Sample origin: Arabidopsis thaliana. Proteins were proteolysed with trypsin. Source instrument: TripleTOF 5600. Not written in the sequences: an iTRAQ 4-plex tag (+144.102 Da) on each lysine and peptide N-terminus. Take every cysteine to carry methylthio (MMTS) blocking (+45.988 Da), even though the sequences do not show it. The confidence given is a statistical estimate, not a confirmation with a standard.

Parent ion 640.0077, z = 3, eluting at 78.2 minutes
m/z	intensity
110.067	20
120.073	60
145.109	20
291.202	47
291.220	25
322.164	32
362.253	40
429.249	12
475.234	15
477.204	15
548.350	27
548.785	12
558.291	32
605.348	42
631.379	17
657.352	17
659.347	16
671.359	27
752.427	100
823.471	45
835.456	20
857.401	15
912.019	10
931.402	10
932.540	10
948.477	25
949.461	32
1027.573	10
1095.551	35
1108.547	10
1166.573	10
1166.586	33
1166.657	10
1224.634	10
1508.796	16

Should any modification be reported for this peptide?
No modifications to list.

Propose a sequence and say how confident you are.
FHEIYNFAFGWAK, confident

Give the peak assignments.
291.220 y1, 362.253 y2, 605.348 y4, 752.427 y5, 823.471 y6, 429.249 b2, 558.291 b3, 671.359 b4, 948.477 b6, 1095.551 b7, 1166.573 b8

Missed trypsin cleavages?
No site was missed.

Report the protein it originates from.
Defective in cullin neddylation protein (At3g12760, Q9LTV9), residues 148 to 160.

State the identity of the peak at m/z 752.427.
Ion y5 is the peak at m/z 752.427: the last 5 residues (FGWAK), charge 1+.

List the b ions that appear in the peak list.
b2, b3, b4, b6, b7 and b8.